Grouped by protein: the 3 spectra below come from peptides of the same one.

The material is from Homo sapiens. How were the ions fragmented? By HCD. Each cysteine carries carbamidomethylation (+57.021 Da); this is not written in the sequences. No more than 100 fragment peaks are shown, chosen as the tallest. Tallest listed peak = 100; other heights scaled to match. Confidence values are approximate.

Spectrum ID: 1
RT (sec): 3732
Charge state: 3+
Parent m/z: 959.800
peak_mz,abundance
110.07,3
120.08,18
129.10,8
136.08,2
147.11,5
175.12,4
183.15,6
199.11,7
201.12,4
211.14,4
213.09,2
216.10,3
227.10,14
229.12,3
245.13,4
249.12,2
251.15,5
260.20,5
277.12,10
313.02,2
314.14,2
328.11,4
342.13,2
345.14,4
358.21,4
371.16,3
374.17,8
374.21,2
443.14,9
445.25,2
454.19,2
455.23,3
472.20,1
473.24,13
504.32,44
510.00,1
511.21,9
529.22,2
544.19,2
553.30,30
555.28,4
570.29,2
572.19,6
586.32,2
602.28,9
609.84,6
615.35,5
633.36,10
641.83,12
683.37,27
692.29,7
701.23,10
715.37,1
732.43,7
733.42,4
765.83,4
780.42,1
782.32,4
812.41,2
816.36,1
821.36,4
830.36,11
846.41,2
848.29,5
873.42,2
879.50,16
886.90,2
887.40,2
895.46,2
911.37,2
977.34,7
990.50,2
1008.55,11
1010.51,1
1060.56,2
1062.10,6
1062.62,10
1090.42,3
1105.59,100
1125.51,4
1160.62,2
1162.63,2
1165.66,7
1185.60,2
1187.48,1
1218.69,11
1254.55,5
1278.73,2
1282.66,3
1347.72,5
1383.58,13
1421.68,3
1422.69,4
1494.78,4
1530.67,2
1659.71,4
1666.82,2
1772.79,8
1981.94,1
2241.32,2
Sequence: KSQEPLPDDDEEFELPEFVEPFLK
ID confidence: very high, 99%
Assigned peaks: {"imm. F": 120.08, "y1-18": 129.10, "y1": 147.11, "internal PL-28": 183.15, "b2-17": 199.11, "internal VE-28": 201.12, "internal PL": 211.14, "internal PD": 213.09, "internal SQ": 216.10, "internal EP": 227.10, "internal VE": 229.12, "internal PF": 245.13, "internal EF-28": 249.12, "y2": 260.20, "internal EF": 277.12, "internal PDD": 328.11, "internal SQE": 345.14, "internal PFL": 358.21, "internal PEF": 374.17, "internal PDDD": 443.14, "b4-18": 455.23, "b4": 473.24, "y4": 504.32, "y9^2": 553.30, "b5": 570.29, "internal PDDDE": 572.19, "internal PEFVE": 602.28, "y10^2": 609.84, "y5-18": 615.35, "y5": 633.36, "b6": 683.37, "b12^2": 692.29, "internal PDDDEE": 701.23, "y6": 732.43, "b13^2": 765.83, "b7": 780.42, "y13^2": 812.41, "b14-18^2": 821.36, "b14^2": 830.36, "y7": 879.50, "b15^2": 886.90, "b15^2 isotope": 887.40, "b8": 895.46, "y8": 1008.55, "y9": 1105.59, "b10": 1125.51, "y10": 1218.69, "b11": 1254.55, "y11": 1347.72, "b12": 1383.58, "y12": 1494.78, "b13": 1530.67, "b14": 1659.71, "b15": 1772.79}

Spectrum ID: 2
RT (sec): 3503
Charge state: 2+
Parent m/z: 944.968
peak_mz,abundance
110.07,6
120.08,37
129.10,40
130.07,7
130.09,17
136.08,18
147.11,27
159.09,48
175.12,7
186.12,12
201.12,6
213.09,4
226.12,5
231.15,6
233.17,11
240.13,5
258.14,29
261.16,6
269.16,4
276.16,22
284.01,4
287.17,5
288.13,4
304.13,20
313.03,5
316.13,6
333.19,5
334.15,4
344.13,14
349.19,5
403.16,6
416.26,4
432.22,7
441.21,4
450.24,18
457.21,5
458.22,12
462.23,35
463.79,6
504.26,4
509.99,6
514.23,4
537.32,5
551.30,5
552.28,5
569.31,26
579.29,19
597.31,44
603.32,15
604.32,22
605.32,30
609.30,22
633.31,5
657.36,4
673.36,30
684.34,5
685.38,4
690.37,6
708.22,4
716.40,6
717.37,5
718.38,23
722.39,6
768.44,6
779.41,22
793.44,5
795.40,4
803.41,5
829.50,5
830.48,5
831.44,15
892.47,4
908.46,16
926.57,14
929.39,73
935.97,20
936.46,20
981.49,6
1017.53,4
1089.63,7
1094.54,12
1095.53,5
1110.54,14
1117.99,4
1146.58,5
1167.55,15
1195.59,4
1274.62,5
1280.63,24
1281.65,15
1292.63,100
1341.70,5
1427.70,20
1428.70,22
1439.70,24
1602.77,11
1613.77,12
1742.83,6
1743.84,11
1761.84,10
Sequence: KGTYFPTWEGLFWEK
ID confidence: very high, 99%
Assigned peaks: {"imm. F": 120.08, "y1-18": 129.10, "y1-17": 130.09, "imm. Y": 136.08, "y1": 147.11, "imm. W": 159.09, "b2": 186.12, "internal LF-28": 233.17, "y2-18": 258.14, "internal LF": 261.16, "b3-18": 269.16, "y2": 276.16, "b3": 287.17, "internal TW": 288.13, "internal WE": 316.13, "internal FW": 334.15, "b4-18": 432.22, "b4": 450.24, "y3": 462.23, "internal GLFW": 504.26, "a5": 569.31, "b5-18": 579.29, "b5": 597.31, "y4": 609.30, "internal PTWEGL": 684.34, "y5": 722.39, "y6": 779.41, "b7": 795.40, "y7": 908.46, "precursor-18^2": 935.97, "precursor-17^2": 936.46, "b8": 981.49, "y8": 1094.54, "b9": 1110.54, "b10": 1167.55, "y9": 1195.59, "y10-18": 1274.62, "b11": 1280.63, "y10": 1292.63, "b12": 1427.70, "b12 isotope": 1428.70, "y11": 1439.70, "y12": 1602.77, "b13": 1613.77, "b14": 1742.83, "y14-17": 1743.84}

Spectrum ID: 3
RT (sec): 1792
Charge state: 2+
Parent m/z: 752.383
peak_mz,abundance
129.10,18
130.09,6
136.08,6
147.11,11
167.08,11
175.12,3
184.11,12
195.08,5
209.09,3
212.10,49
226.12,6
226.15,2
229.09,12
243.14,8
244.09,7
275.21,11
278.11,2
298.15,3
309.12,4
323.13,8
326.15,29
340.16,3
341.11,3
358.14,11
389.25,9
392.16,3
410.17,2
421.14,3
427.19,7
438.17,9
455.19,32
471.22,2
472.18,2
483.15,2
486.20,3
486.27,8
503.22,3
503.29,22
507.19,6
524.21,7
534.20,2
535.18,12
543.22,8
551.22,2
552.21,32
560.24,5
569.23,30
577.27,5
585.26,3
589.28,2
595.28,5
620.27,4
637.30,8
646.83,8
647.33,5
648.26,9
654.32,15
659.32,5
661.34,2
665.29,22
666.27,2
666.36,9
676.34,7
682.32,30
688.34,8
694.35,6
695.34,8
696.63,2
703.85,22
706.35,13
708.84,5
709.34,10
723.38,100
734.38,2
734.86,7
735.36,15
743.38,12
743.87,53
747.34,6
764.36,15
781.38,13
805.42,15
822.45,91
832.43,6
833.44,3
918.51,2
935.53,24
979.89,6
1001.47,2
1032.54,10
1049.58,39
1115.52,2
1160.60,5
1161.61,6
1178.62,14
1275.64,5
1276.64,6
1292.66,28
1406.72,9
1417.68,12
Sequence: PNNENIVGYNNKK
ID confidence: very high, 99%
Assigned peaks: {"y1-18": 129.10, "y1-17": 130.09, "imm. Y": 136.08, "y1": 147.11, "a2": 184.11, "b2-17": 195.08, "b2": 212.10, "internal NN": 229.09, "internal NK": 243.14, "internal NE": 244.09, "y2": 275.21, "internal YN": 278.11, "a3": 298.15, "b3-17": 309.12, "b3": 326.15, "internal NNE": 358.14, "y3": 389.25, "internal YNN": 392.16, "a4": 427.19, "b4-17": 438.17, "b4": 455.19, "internal NENI": 471.22, "internal NNEN": 472.18, "y4-17": 486.27, "y4": 503.29, "b5-18": 551.22, "b5-17": 552.21, "b5": 569.23, "y11^2": 646.83, "a6": 654.32, "b6-17": 665.29, "y5": 666.36, "b6": 682.32, "y12-17^2": 695.34, "y12^2": 703.85, "y6-17": 706.35, "y6": 723.38, "precursor-18^2": 743.38, "precursor-17^2": 743.87, "b7-17": 764.36, "b7": 781.38, "y7-17": 805.42, "y7": 822.45, "y8-17": 918.51, "y8": 935.53, "b9": 1001.47, "y9-17": 1032.54, "y9": 1049.58, "b10": 1115.52, "y10": 1178.62, "y11-17": 1275.64, "y11-17 isotope": 1276.64, "y11": 1292.66}

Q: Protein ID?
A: Pre-mRNA-processing-splicing factor 8 (PRPF8, Q6P2Q9).